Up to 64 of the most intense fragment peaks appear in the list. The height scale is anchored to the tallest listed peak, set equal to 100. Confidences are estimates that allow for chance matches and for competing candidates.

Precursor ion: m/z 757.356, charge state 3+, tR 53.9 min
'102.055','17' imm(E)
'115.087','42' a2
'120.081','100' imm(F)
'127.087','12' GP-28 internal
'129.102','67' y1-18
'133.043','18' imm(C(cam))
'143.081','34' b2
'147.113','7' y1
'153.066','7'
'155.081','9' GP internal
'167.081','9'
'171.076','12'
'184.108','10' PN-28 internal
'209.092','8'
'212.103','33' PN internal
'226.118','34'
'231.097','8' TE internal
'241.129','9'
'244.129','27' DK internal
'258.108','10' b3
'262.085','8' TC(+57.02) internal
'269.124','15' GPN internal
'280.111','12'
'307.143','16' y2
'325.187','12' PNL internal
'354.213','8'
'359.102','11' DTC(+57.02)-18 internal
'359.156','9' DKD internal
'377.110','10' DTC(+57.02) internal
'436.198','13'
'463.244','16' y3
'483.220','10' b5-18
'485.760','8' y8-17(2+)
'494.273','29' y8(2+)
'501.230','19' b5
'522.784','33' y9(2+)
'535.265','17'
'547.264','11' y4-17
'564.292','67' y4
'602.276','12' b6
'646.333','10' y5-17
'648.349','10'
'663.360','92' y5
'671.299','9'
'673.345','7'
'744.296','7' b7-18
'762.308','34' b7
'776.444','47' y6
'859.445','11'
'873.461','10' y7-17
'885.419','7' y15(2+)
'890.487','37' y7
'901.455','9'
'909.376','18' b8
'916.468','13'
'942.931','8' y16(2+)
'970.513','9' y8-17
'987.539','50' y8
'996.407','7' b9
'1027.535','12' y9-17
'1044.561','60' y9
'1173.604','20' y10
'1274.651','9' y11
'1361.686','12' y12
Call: AADKDTC(+57.02)FSTEGPNLVTRC(+57.02)K (prob. 0.99)
Organism: Mus musculus
Neutral mass: 2269.046 Da
Order not fixed by the main ion series: none

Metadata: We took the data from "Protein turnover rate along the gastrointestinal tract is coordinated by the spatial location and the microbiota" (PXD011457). organism=Mus musculus. Conditions of this sample: fraction: SAX fraction pH 11. For digestion, trypsin was used. The experiment used HCD for fragmentation.